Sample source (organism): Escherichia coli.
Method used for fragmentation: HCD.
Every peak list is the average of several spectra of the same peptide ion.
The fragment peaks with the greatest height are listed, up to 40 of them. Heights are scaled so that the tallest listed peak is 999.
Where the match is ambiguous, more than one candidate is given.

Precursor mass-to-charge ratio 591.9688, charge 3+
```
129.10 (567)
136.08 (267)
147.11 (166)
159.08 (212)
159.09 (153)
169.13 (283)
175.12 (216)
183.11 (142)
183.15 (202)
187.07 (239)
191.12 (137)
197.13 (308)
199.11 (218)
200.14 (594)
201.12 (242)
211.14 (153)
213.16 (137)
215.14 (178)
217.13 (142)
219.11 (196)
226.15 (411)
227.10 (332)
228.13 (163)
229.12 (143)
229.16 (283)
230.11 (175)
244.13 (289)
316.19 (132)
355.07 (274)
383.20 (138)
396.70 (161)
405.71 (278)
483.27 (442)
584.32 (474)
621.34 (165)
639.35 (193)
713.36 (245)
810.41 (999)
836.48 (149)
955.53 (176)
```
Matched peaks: y1 +R 175.12, y4 +PNP 483.27, y5 +T 584.32, y6 +E 713.36, y7 +P 810.41, y7^2 405.71, b2 +FA 219.11, y7-18^2 396.70, a2 191.12
Potential peptides:
- FAFLTQGGAAPETPNPR (90%)
Theoretical neutral mass: 1772.8846 Da | Taxon: Escherichia coli